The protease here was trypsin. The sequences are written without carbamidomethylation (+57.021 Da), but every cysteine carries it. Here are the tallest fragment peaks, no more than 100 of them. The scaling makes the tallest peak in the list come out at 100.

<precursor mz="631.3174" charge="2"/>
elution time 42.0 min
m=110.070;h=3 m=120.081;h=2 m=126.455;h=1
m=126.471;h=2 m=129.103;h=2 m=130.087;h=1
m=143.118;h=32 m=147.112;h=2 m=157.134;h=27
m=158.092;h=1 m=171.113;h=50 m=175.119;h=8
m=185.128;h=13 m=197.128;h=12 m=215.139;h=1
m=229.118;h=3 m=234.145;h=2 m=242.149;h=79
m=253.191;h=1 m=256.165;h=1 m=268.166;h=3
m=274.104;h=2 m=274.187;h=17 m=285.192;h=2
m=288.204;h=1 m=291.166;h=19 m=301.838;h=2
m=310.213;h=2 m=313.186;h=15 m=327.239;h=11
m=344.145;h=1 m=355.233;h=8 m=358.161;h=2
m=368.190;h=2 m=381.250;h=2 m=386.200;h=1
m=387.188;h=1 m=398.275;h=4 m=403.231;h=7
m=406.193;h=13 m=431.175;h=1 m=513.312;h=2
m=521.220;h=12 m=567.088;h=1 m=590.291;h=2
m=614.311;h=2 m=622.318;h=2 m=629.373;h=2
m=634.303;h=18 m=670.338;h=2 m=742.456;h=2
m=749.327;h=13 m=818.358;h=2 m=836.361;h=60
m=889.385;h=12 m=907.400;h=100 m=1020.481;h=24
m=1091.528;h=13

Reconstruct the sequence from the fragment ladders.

The precursor ion (m/z 631.3174, charge 2+) has a neutral mass of 1260.620 Da.

The y series is read from the C-terminus and starts from water plus a proton (19.018):
y1 147.112: +128.094 = K
y2 234.145: +87.033 = S
y3 291.166: +57.021 = G
y4 406.193: +115.027 = D
y5 521.220: +115.027 = D
y6 634.303: +113.083 = L/I
y7 749.327: +115.024 = D
y8 836.361: +87.034 = S
y9 907.400: +71.039 = A
y10 1020.481: +113.081 = L/I
y11 1091.528: +71.047 = A
Final y -> MH+: 170.10 = a gap that may be A + V, or G + L/I (this step gives no order)

b series from the N-terminal end, starting value H+ (1.007):
b2 171.113: +170.106 = a gap that may be A + V, or G + L/I (this step gives no order)
b3 242.149: +71.036 = A
b4 355.233: +113.084 = L/I

Partial sequence: <gap 170.106>ALASDLDDGSK. L is written for L/I.

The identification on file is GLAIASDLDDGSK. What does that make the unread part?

GL weighs 170.106, for the gap of 170.106.
Peptide mass: 1260.620 Da (calculated).

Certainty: very high, 99%
Explained peaks: 129.103 -> y1-H2O; 130.087 -> y1-NH3; 143.118 -> a2; 147.112 -> y1; 157.134 -> int. LA-CO; 171.113 -> b2; 185.128 -> int. LA; 229.118 -> int. DL; 234.145 -> y2; 242.149 -> b3; 256.165 -> int. AIA; 274.104 -> int. ASD; 291.166 -> y3; 327.239 -> a4; 344.145 -> int. DLD; 355.233 -> b4; 387.188 -> int. IASD; 406.193 -> y4; 431.175 -> int. SDLD; 521.220 -> y5; 634.303 -> y6; 749.327 -> y7; 818.358 -> y8-H2O; 836.361 -> y8; 889.385 -> y9-H2O; 907.400 -> y9; 1020.481 -> y10; 1091.528 -> y11